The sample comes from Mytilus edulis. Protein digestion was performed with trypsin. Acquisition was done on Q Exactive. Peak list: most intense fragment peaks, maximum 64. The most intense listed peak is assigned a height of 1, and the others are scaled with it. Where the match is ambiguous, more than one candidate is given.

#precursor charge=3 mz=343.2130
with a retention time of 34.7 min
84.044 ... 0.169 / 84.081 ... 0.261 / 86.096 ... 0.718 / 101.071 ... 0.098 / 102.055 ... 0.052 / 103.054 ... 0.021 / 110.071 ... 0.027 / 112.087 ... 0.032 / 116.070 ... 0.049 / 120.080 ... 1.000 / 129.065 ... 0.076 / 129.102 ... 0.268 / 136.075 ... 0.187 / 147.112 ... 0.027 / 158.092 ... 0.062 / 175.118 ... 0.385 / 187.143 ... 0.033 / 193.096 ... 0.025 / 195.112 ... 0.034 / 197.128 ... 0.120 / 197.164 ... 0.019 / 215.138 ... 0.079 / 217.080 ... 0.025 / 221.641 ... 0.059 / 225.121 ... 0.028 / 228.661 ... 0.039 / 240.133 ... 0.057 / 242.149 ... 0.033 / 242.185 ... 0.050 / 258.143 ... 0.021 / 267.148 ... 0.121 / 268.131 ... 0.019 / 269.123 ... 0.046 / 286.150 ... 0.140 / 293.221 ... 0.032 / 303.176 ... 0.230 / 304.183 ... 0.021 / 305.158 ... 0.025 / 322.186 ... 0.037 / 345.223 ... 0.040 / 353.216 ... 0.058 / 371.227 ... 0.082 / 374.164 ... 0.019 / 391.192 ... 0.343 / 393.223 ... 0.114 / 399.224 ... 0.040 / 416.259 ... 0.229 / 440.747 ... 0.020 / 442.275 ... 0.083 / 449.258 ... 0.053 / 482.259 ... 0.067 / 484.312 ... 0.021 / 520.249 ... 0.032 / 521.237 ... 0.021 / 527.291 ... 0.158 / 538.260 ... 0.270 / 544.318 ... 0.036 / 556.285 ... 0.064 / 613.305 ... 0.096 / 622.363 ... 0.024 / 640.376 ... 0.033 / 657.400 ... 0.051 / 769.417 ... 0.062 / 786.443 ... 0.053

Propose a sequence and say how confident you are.
1) LKELQIQR: near certain

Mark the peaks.
86.10: immonium L/I
175.12: y1+
84.08: immonium K-NH3
303.18: y2+
416.26: y3+
84.04: immonium E-H2O
527.29: y4-NH3+
286.15: y2-NH3+
101.07: immonium Q
371.23: b3+
158.09: y1-NH3+
769.42: y6-NH3+
353.22: b3-H2O+
786.44: y6+
449.26: y7-NH3++
102.06: immonium E
657.40: y5+
242.19: b2+
544.32: y4+
640.38: y5-NH3+
112.09: immonium R-NH3
484.31: b4+

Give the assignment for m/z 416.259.
At m/z 416.259 the ion is y3+, which denotes the last 3 residues (IQR), charge 1+.